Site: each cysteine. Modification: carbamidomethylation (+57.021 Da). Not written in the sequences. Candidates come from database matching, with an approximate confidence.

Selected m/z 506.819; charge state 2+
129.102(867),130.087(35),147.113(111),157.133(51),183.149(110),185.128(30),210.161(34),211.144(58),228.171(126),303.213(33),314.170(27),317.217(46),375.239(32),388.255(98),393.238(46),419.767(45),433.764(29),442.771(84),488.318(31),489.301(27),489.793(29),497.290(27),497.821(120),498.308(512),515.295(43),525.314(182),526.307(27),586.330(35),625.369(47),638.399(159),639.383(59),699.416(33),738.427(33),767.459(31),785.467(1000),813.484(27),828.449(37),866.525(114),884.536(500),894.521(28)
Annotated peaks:
- y1, 147.113
- y3, 317.217
- y4, 388.255
- y5, 525.314
- y6, 638.399
- y7, 785.467
- y7^2, 393.238
- y8, 884.536
- y8^2, 442.771
- b2, 228.171
- b3, 375.239
- b4, 488.318
- b8, 866.525
- b8^2, 433.764
- y1-H2O, 129.102
- y1-NH3, 130.087
- b2-H2O, 210.161
- b2-NH3, 211.144
- p-NH3^2, 498.308
- internal VFIH, 497.290
Peptide call: KVFIHAGLK
Match confidence: firm
Alternatives: nothing close
Modified residues: none | Elemental formula: C49H81N13O10

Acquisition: Experimental condition: run type: standard. Fragmentation = HCD. The sample consists of synthetic peptides.